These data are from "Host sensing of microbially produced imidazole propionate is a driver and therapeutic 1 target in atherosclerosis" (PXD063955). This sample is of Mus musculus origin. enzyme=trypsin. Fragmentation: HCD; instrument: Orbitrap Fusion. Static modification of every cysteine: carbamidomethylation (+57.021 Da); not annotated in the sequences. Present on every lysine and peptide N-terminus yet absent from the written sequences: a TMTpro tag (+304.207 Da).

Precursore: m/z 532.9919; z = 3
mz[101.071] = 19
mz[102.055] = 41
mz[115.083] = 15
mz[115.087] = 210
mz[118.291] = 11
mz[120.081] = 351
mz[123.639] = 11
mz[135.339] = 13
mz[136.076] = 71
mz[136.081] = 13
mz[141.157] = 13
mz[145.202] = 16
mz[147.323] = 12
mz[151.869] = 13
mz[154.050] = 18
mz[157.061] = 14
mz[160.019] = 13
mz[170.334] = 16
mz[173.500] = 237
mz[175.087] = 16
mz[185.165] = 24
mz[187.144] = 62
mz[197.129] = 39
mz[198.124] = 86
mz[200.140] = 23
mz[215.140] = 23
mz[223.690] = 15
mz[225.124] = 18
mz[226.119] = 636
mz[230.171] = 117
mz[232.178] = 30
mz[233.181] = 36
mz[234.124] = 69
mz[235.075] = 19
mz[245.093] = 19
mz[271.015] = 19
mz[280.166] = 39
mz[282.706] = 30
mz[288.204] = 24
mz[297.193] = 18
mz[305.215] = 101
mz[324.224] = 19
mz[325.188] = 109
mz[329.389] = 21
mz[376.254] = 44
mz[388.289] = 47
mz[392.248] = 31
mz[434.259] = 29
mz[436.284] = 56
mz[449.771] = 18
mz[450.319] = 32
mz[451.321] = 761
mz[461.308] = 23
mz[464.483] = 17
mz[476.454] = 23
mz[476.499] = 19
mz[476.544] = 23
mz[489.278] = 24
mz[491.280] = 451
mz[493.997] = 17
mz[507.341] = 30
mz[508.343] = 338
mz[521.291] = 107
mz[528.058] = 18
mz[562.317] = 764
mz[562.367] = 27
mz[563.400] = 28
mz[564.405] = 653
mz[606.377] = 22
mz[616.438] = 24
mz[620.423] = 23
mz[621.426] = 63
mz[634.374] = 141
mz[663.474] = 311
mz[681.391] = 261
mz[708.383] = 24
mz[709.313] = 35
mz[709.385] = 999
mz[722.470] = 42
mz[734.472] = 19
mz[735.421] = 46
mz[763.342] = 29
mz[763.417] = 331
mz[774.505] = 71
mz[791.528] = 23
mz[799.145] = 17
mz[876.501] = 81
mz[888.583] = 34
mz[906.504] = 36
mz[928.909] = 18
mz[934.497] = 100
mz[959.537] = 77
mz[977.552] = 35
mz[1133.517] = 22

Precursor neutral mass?
The neutral mass is 1595.954 Da, from (m/z − 1.00728) × 3.

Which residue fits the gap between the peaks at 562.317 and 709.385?
The gap comes to 147.068. The residue that fits is phenylalanine (F), residue mass 147.068.

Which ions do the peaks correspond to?
- y1, 451.321
- y2, 564.405
- y2++, 282.706
- y3, 663.474
- y4, 791.528
- y5, 888.583
- b1, 376.254
- b2, 491.280
- b3, 562.317
- b4, 709.385
- b6, 934.497
- y4-NH3, 774.505
- y5-NH3++, 436.284
- a4, 681.391
- a6, 906.504
- internal-PQ-CO, 198.124
- internal-PQ, 226.119
- internal-PQV, 325.188
- imm Q, 101.071
- imm F, 120.081
- intact tag, 305.215

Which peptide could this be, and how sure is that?
ADAFPQVLK
Confidence: almost certain
Probably co-isolated: SELELTLGK [z=3] - y2 508.343, b2 521.291, y3 621.426, b3 634.374, y4 722.470, b4 763.417, b5 876.501, b6 977.552